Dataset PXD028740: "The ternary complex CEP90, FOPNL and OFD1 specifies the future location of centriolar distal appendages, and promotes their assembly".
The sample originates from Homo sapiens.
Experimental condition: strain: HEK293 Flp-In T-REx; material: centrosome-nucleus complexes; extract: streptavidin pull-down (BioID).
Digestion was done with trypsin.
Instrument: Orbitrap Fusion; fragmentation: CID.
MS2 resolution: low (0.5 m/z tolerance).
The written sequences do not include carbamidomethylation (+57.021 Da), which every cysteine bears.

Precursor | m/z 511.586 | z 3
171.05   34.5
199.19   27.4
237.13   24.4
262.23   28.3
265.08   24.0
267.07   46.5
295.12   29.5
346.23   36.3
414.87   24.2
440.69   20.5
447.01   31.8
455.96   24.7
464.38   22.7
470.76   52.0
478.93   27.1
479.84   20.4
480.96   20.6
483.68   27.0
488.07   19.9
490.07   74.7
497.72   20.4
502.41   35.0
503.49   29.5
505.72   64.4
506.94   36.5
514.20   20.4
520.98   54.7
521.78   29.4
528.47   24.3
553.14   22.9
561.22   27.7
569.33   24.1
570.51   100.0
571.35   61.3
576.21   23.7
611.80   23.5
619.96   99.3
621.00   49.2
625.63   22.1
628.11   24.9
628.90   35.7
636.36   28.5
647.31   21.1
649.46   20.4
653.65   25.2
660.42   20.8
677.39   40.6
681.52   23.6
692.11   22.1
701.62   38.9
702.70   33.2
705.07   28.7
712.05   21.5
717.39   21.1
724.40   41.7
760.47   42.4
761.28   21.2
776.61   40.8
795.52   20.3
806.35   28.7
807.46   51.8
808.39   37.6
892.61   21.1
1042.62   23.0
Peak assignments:
262.23 y2
677.39 y6
776.61 y7
520.98 y9^2
570.51 y10^2
619.96 y11^2
701.62 y12^2
295.12 b2
636.36 b11^2
267.07 a2
Top hit: MYVVTYVGDKDSR, 99%
Mods: none; Intensity explained: 24%; Backbone bonds with an ion: 7 of 12; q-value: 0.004; Organism: Homo sapiens; Neutral mass: 1531.736 Da; Specificity: one end was not made by the enzyme